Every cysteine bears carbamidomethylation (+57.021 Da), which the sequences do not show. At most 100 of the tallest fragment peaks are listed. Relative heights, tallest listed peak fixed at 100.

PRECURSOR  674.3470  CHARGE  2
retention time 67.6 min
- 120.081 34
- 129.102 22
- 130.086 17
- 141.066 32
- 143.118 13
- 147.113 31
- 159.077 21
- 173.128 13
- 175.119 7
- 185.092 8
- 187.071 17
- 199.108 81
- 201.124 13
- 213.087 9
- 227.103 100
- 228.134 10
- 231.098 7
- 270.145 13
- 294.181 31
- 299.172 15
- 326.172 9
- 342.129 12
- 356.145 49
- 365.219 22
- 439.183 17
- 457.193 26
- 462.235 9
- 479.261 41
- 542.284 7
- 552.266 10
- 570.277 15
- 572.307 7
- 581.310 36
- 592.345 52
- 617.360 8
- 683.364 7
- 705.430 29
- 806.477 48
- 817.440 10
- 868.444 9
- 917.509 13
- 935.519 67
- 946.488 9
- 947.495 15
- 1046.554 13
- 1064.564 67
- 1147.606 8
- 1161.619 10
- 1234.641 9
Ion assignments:
- y1, 147.113
- y2, 294.181
- y3, 365.219
- y4, 479.261
- y5, 592.345
- y6, 705.430
- y7, 806.477
- y8, 935.519
- y9, 1064.564
- y10, 1161.619
- y10++, 581.310
- b2, 187.071
- y1-H2O, 129.102
- y1-NH3, 130.086
- y4-NH3, 462.235
- y8-H2O, 917.509
- y9-H2O, 1046.554
- y10-H2O++, 572.307
- a2, 159.077
- internal DP-CO, 185.092
- internal PE-CO, 199.108
- internal DP, 213.087
- internal PE, 227.103
- internal LN, 228.134
- internal ET, 231.098
- internal LNA, 299.172
- internal DPE, 342.129
- internal PEE, 356.145
- internal PEET, 457.193
- internal PEETI, 570.277
- internal PEETIL, 683.364
- F immonium, 120.081
Matches:
1. ADPEETILNAFK, probability 0.99
Modifications: none
Share of listed intensity explained: 82%
Source protein: Myosin regulatory light chain 2, ventricular/cardiac muscle isoform (MYL2, P10916)
Protein positions: 93-104
Organism: Homo sapiens
Precursor neutral mass: 1346.679 Da
Residues the ladder does not order: A1-D2

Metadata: The biological material was derived from Homo sapiens. Conditions of this sample: clinical group: histologically normal; time: adult; material: esophagus; extract: basic reversed-phase peptide fractionation; method: basic reversed-phase fractionation, LTQ Orbitrap Elite; fraction: 11. The spectra were recorded with HCD fragmentation.